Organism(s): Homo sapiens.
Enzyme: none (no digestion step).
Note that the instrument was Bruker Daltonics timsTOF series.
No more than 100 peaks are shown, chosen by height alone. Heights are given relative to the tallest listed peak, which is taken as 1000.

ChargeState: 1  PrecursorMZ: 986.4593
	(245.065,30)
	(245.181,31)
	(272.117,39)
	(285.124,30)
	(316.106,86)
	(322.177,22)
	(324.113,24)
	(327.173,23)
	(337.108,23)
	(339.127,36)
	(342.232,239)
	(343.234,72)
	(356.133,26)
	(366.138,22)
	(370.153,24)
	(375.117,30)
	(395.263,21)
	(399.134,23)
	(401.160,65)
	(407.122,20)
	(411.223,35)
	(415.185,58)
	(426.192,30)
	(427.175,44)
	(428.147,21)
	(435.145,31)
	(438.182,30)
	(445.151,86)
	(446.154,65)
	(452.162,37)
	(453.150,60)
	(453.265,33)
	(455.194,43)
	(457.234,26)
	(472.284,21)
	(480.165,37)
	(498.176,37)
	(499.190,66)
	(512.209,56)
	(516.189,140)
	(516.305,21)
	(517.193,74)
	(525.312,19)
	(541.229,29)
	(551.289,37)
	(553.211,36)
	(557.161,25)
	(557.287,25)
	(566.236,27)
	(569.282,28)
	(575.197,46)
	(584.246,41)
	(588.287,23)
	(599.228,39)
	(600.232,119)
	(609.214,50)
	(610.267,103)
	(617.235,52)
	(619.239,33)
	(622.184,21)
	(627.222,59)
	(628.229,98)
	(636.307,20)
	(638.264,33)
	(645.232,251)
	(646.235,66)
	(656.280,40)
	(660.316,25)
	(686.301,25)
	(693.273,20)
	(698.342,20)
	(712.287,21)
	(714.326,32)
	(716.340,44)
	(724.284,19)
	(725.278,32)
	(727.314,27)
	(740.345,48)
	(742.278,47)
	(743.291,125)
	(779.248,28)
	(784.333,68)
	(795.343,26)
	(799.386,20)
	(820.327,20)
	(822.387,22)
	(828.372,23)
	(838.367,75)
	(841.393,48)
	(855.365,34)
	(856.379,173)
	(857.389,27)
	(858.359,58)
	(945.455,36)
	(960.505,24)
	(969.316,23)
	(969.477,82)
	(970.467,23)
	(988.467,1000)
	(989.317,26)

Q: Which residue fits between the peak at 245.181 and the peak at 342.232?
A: The difference is 97.051, which corresponds to proline (P), residue mass 97.053.

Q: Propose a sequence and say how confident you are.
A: AEAEDEPLL, 98%

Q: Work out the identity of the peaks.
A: 645.232 [b6] | 342.232 [y3] | 516.189 [b5] | 316.106 [int(AED)] | 445.151 [int(EAED)] | 517.193 [b5+i] | 343.234 [y3+i] | 646.235 [b6+i] | 401.160 [b4] | 627.222 [b6-18] | 617.235 [a6] | 742.278 [b7] | 272.117 [b3] | 498.176 [b5-18] | 855.365 [b8] | 453.265 [y4-18] | 245.181 [y2] | 724.284 [b7-18]

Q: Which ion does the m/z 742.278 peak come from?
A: The m/z 742.278 peak is b7, meaning the first 7 residues (AEAEDEP), charge 1+.